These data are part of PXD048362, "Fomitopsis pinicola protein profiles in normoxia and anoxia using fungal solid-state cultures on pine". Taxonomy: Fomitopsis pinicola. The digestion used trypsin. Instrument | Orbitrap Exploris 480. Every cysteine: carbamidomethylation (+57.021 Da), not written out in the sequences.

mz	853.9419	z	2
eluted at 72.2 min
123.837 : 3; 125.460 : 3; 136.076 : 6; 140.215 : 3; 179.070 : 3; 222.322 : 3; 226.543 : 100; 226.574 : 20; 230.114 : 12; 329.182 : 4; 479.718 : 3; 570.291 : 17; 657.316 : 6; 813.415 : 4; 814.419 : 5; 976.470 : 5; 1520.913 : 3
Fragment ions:
| m/z | ion |
|---|---|
| 570.291 | y5 |
| 657.316 | y6 |
| 813.415 | y8 |
| 976.470 | y9 |
| 230.114 | b2 |
| 329.182 | b3 |
| 136.076 | immonium Y |
Putative IDs: {"TQVAAFLYGVSPPDNK": "probable, 90%"}
Modifications: none | Formula: C78H119N19O24 | Precursor mass error: +1.0 ppm | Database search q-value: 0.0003 | Order not fixed by the main ion series: T1-Q2, A4-L7, G9-V10, P12-K16